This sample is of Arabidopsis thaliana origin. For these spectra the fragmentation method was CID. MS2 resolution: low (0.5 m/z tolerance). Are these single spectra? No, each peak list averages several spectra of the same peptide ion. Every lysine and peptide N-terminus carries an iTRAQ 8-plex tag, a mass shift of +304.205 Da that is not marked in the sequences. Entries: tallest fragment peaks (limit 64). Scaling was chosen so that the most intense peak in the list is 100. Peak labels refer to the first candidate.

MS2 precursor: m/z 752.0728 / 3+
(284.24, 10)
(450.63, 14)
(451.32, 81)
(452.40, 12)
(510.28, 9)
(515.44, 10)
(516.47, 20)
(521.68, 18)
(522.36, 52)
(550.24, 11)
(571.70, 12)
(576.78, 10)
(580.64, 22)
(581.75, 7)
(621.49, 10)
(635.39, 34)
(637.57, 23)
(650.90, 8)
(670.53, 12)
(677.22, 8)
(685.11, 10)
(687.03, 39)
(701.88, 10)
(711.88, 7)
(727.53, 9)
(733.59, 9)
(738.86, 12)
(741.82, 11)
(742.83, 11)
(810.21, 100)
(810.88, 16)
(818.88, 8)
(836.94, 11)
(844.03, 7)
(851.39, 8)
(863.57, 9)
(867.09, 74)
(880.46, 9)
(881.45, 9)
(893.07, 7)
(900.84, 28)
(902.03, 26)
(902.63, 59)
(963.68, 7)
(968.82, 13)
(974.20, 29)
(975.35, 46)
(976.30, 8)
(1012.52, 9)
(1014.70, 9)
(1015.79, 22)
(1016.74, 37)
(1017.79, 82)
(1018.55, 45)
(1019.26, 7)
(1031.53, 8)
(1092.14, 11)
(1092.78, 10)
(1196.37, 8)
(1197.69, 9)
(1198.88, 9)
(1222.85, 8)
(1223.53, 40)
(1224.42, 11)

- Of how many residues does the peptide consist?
  Its length is 14 residues.

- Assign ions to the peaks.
  451.32,y1
522.36,y2
635.39,y3
863.57,y5
1031.53,y7
516.47,y7++
963.68,b5
1223.53,b7
810.21,b11++
867.09,b12++
902.63,b13++
893.07,y13-H2O++
452.40,y1 13C
1224.42,b7 13C

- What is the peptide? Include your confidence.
  FQYGYEMPADILAK
Confidence: almost certain, 99%
Other candidates: nothing close

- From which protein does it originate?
  Proteasome subunit alpha type-6-B (PAA2, O81147), residues 103 to 116.

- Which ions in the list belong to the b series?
  b5, b7, b11, b12 and b13.

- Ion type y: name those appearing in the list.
  y1, y2, y3, y5 and y7.

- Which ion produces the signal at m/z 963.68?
  m/z 963.68: b5, the first 5 residues (FQYGY), charge 1+.